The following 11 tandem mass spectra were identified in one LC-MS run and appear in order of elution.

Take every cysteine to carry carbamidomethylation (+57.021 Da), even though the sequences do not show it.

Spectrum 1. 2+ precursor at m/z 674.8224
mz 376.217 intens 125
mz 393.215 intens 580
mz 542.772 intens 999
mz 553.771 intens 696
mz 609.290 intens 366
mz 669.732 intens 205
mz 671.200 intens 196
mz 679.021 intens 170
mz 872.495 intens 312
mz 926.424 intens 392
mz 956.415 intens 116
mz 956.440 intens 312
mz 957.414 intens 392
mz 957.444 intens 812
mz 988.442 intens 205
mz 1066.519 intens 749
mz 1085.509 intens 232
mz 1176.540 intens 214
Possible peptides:
* YTKSESEYVSR 0.90
Monoisotopic mass: 1347.6307 Da
Error: -0.3 ppm
Stretches of unproven order: Y1-T2, S4-E5, S6-Y8, V9-R11
Peaks accounted for: 393.215 (b3), 542.772 (y9++), 609.290 (b5), 956.440 (y8), 988.442 (b8), 1066.519 (y9-H2O)

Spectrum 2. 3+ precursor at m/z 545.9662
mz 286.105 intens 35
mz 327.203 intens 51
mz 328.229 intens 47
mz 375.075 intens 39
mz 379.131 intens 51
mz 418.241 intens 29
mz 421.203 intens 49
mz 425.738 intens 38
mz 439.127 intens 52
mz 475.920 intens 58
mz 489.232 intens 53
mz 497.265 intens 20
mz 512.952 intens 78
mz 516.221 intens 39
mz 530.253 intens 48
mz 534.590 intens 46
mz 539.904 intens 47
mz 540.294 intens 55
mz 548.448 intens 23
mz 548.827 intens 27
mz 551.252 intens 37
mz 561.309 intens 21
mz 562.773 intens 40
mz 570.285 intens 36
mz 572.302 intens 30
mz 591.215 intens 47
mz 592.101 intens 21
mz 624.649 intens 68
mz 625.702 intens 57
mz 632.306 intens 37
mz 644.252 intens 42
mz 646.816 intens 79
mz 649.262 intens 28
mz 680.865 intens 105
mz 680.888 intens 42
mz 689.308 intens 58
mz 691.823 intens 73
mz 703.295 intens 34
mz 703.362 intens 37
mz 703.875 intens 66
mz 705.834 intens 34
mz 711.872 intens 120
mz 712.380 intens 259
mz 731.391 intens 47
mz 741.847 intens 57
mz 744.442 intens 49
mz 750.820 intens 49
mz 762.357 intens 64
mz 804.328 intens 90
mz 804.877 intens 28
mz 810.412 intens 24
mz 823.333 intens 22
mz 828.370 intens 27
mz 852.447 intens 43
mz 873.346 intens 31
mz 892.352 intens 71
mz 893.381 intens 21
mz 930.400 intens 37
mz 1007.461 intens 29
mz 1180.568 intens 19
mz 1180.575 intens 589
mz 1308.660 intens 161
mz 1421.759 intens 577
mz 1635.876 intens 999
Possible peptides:
* TILKGTGDNYIRER 0.90
Monoisotopic mass: 1634.8740 Da
Error: +1.7 ppm
Stretches of unproven order: T1-I2, G5-D8, N9-E13
Peaks accounted for: 327.203 (b7-H2O++), 328.229 (b3), 425.738 (y6++), 540.294 (parent-NH3+++), 731.391 (b13++), 1180.568 (y10), 1308.660 (y11), 1421.759 (y12)

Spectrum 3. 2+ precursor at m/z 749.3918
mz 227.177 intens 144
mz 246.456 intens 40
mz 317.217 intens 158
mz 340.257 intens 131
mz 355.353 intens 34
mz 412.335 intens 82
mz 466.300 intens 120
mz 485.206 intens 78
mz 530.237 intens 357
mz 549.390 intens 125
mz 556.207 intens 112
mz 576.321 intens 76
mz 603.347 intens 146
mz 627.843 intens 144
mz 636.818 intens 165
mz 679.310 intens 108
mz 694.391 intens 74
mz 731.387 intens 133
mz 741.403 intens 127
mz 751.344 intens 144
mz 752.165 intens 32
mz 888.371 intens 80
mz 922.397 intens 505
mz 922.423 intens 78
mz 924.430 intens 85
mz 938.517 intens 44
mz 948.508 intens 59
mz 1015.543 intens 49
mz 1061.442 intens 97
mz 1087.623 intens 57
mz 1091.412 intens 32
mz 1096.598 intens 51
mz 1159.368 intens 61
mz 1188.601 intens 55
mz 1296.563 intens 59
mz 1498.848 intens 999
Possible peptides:
* ILLVHGWESNSSR 0.90
Monoisotopic mass: 1496.7736 Da
Error: -3.0 ppm
Stretches of unproven order: G6-W7, E8-R13
Peaks accounted for: 227.177 (b2), 340.257 (b3), 530.237 (y9++), 679.310 (y6), 922.397 (y8)

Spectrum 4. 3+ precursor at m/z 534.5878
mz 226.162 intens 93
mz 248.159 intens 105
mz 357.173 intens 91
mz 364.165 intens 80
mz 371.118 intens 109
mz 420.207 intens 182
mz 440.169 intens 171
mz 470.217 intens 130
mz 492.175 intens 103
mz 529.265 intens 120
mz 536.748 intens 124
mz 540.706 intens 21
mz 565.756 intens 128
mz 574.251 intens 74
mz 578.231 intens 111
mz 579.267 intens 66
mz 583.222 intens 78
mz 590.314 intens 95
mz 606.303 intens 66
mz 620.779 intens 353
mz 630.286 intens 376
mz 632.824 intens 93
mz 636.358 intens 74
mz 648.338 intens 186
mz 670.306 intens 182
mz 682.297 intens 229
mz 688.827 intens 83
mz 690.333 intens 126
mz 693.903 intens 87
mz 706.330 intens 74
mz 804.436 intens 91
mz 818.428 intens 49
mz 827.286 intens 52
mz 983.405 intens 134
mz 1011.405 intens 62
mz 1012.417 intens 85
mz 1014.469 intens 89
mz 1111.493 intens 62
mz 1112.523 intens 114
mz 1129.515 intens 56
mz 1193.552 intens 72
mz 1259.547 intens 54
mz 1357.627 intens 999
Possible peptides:
* LMVEGKDFFDGDTK 0.90
Monoisotopic mass: 1600.7443 Da
Error: -1.7 ppm
Stretches of unproven order: L1-M2, V3-E4, K6-F8, F9-D10, G11-D12, T13-K14
Peaks accounted for: 248.159 (y2), 420.207 (y4), 536.748 (y9++), 620.779 (y11-H2O++), 670.306 (y12-H2O++), 682.297 (y6), 1111.493 (y10-H2O), 1129.515 (y10), 1357.627 (y12)

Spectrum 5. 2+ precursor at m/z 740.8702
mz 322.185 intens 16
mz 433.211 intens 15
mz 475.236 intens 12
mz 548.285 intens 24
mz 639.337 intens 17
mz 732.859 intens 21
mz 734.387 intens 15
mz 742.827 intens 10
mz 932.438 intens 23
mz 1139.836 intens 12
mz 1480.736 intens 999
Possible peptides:
* GFLDVMNRPEFR 0.90
Monoisotopic mass: 1479.7293 Da
Error: -2.3 ppm
Stretches of unproven order: G1-D4, M6-R8, P9-E10, F11-R12
Peaks accounted for: 322.185 (y2), 433.211 (b4), 475.236 (y7++), 548.285 (y4), 932.438 (y7-NH3), 1480.736 (parent)

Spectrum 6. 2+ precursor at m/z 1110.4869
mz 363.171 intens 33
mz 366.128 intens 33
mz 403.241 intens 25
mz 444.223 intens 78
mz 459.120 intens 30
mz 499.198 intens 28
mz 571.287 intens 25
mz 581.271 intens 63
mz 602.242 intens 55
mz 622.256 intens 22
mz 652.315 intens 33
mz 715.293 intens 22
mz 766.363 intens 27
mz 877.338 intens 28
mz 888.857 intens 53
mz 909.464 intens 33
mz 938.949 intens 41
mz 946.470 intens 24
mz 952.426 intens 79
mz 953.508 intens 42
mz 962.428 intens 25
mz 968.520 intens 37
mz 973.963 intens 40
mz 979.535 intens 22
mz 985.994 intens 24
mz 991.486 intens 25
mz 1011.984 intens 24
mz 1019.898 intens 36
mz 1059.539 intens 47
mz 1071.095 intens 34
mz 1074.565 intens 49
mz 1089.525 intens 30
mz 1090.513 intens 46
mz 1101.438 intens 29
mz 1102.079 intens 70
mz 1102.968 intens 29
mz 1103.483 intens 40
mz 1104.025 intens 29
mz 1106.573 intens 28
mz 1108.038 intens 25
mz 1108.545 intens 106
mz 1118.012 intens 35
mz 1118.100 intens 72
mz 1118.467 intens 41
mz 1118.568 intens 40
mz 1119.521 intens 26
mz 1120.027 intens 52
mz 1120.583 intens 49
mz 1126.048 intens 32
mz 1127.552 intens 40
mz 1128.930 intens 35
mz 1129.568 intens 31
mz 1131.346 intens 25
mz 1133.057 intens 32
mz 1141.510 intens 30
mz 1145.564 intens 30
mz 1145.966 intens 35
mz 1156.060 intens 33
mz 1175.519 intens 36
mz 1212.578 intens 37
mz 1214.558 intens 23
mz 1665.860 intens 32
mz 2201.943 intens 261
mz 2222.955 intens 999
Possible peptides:
* EGICGMCSLFINGEAHGPDR 0.90
Monoisotopic mass: 2218.9558 Da
Error: +1.6 ppm
Stretches of unproven order: E1-L9, F10-I11, N12-E14, G17-R20
Peaks accounted for: 444.223 (y4), 499.198 (b5-H2O), 581.271 (y5), 652.315 (y6), 952.426 (y9), 1212.578 (y11)

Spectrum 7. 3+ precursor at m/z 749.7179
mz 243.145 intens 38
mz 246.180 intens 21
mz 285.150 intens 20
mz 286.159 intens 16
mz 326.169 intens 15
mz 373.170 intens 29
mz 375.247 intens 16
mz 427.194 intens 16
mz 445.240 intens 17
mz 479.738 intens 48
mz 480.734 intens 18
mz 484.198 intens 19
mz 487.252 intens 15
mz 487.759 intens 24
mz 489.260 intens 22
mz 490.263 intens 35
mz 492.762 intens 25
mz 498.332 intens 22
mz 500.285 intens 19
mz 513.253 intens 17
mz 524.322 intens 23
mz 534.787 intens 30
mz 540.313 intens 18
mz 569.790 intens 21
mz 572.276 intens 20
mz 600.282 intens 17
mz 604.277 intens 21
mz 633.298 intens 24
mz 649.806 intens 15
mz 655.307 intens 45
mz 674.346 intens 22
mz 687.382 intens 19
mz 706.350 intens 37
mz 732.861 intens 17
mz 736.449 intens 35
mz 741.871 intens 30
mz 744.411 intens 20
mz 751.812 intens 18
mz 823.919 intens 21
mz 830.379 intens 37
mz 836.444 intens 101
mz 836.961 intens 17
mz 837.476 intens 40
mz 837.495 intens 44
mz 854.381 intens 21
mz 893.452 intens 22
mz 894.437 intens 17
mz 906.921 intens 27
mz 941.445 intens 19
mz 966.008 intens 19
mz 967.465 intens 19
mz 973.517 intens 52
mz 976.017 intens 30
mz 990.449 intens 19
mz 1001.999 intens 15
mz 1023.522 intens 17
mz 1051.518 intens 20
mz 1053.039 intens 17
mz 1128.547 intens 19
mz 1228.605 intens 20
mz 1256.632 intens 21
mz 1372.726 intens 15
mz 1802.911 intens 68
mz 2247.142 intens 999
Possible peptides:
* TTNKMGELTANLHAYIDQVK 0.90
Monoisotopic mass: 2246.1365 Da
Error: -2.1 ppm
Stretches of unproven order: T1-N3, M5-G6, E7-L8, T9-L12, Y15-I16, D17-Q18, V19-K20
Peaks accounted for: 246.180 (y2), 373.170 (b7-NH3++), 445.240 (b4), 479.738 (b9-H2O++), 487.252 (y8++), 489.260 (y4), 534.787 (y9-H2O++), 572.276 (b11-H2O++), 633.298 (b6), 706.350 (b13++), 732.861 (b14-H2O++), 741.871 (b14++), 836.444 (y7), 893.452 (y16-NH3++), 966.008 (y17++), 973.517 (y8), 1256.632 (b12-H2O), 1372.726 (y12), 1802.911 (y16), 2247.142 (parent)

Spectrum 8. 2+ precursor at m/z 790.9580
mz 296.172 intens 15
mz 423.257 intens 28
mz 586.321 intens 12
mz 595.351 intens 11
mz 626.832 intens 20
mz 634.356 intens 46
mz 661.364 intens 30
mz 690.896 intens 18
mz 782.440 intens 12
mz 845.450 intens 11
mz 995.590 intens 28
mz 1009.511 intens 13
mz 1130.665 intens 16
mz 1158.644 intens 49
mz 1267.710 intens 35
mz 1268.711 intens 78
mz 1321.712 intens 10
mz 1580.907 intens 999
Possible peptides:
* SIIPLRDSLYYLK 0.90
Monoisotopic mass: 1579.8974 Da
Error: +2.6 ppm
Stretches of unproven order: S1-I2, P4-L9, L12-K13
Peaks accounted for: 423.257 (y3), 586.321 (y4), 634.356 (y10++), 661.364 (b11++), 690.896 (y11++), 782.440 (parent-NH3++), 995.590 (b9), 1158.644 (b10), 1267.710 (y10), 1321.712 (b11), 1580.907 (parent)

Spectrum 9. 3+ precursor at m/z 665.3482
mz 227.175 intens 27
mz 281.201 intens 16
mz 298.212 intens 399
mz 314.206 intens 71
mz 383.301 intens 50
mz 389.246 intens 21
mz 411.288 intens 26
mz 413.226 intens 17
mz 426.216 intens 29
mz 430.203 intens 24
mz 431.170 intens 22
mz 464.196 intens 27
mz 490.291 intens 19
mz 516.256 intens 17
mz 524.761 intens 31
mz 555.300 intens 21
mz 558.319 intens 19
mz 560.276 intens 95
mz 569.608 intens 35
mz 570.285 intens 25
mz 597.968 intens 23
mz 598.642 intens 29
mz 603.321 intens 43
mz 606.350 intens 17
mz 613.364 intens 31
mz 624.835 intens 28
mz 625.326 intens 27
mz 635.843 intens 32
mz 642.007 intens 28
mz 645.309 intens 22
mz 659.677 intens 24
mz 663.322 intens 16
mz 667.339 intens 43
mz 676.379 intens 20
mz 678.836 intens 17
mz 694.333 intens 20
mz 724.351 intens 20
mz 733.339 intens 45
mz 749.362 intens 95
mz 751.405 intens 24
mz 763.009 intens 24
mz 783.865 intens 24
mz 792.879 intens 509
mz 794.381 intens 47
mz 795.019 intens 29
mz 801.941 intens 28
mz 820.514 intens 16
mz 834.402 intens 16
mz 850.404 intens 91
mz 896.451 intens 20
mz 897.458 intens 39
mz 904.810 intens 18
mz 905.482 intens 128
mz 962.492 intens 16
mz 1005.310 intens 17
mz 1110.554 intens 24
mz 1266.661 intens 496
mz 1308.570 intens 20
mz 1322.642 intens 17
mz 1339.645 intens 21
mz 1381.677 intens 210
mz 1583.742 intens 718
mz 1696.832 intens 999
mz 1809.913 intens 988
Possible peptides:
* ALLISDDPFRDFNTLTR 0.99
Monoisotopic mass: 1993.0269 Da
Error: -2.1 ppm
Stretches of unproven order: A1-L2, S5-D6, P8-D11, F12-N13, L15-R17
Peaks accounted for: 227.175 (int LL), 298.212 (b3), 314.206 (int LIS), 389.246 (y3), 490.291 (y4), 516.256 (int DPFR), 613.364 (b6), 624.835 (y10-H2O++), 625.326 (y10-NH3++), 659.677 (parent-NH3+++), 663.322 (int PFRDF), 751.405 (y6), 783.865 (y13-NH3++), 794.381 (b14-H2O++), 896.451 (y15-H2O++), 1266.661 (y10), 1381.677 (y11), 1583.742 (y13), 1696.832 (y14), 1809.913 (y15)

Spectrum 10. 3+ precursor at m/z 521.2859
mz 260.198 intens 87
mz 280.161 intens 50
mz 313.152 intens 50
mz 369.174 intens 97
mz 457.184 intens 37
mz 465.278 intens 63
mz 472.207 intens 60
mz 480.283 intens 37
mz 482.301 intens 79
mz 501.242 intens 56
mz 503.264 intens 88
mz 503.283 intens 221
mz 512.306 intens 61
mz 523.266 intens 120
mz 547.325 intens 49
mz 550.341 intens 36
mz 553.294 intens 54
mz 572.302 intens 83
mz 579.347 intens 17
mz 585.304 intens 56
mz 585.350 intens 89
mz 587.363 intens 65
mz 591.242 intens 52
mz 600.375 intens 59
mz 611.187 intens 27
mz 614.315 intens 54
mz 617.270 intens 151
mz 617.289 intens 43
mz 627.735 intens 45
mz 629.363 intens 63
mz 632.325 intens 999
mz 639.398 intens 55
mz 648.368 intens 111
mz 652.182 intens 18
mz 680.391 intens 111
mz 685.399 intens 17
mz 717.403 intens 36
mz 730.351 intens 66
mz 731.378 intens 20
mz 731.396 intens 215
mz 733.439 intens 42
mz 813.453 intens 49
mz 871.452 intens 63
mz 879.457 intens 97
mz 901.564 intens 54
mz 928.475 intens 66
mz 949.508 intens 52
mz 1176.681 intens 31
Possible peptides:
* TTPSIIAFVEGGEIK 0.90
Monoisotopic mass: 1560.8399 Da
Error: -2.6 ppm
Stretches of unproven order: P3-I6, A7-F8, G11-E13, I14-K15
Peaks accounted for: 260.198 (y2), 369.174 (b4-H2O), 482.301 (int PSIIA), 503.283 (y5), 614.315 (y6-H2O), 632.325 (y6), 680.391 (y13++), 731.396 (y7), 813.453 (b8-H2O), 949.508 (y9)

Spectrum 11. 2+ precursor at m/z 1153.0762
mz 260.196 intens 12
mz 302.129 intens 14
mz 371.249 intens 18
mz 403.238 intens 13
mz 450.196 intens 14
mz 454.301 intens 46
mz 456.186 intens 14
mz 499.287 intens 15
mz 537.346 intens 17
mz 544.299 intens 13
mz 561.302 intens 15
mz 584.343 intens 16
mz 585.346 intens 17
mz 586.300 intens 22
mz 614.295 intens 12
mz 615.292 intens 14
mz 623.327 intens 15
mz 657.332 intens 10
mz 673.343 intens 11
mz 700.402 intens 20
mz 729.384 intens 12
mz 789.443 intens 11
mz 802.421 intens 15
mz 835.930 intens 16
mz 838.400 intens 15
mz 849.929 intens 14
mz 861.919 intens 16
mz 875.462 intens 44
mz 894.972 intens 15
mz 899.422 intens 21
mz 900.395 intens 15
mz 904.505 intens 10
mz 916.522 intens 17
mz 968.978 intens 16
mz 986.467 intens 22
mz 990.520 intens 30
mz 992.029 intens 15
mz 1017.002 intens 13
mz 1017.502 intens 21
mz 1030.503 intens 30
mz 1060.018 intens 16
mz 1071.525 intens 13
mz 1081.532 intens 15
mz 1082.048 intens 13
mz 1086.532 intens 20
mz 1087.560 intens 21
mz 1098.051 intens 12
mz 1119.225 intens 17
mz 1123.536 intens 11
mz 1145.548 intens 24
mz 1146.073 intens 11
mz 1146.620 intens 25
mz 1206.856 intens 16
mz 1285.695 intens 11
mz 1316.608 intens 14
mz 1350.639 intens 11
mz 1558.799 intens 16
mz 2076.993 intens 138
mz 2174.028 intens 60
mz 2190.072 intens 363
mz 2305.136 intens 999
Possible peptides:
* AEGGWLGEVSTEVSGFKDLNLP 0.90
Monoisotopic mass: 2304.1274 Da
Error: +4.5 ppm
Stretches of unproven order: A1-L6, G7-V9, T11-V13, S14-N20
Peaks accounted for: 586.300 (a6), 614.295 (b6), 899.422 (b9), 986.467 (b10), 990.520 (y9), 1030.503 (b20-NH3++), 1086.532 (b21-H2O++), 2076.993 (b20), 2190.072 (b21), 2305.136 (parent)

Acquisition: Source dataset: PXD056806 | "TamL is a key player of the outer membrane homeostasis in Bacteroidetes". The biological source of the sample is Flavobacterium johnsoniae. Sample details: medium: CYE medium. Proteins were proteolysed with trypsin. The instrument in this experiment was timsTOF Pro.